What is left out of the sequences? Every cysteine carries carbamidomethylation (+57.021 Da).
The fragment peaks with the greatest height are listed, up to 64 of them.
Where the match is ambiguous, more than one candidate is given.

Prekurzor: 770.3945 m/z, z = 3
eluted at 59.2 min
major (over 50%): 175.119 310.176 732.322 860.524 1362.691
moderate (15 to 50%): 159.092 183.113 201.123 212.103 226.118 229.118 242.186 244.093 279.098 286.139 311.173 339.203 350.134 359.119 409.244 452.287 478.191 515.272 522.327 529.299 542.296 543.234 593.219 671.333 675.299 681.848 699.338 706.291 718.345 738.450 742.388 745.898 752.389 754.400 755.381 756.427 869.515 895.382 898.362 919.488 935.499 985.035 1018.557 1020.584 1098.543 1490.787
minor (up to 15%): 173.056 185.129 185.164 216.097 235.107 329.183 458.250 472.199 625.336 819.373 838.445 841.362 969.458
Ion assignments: {"201.123": "a2", "226.118": "int. PGA", "229.118": "b2", "244.093": "int. DGA", "286.139": "b3", "310.176": "y2", "339.203": "int. PGAI", "350.134": "int. ADY", "359.119": "int. DGAD", "409.244": "y3", "452.287": "int. PGAIL", "472.199": "b5", "522.327": "y4", "681.848": "y12^2", "745.898": "y13^2", "860.524": "y8", "919.488": "y16^2", "1098.543": "y20^2", "1362.691": "y12", "1490.787": "y13"}
Call: IDGADYAIKPMNCPGAILVYK - confident, 99%
Monoisotopic mass: 2308.1596 Da
Intensity explained: 41%
Bonds covered: 10 of 20
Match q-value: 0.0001
Stretches of unproven order: A4-D5, Y6-I8, P10-C13, P14-I17, Y20-K21

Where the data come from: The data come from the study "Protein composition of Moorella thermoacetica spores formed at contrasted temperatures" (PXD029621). The sample under study is from Moorella thermoacetica ATCC 39073. Sample details: strain: ATCC 39073; material: spores; treatment: sporulation at 55 °C; medium: meat liver agar; extract: total spore protein extract. enzyme=trypsin. Data were collected with HCD fragmentation on Exactive Plus.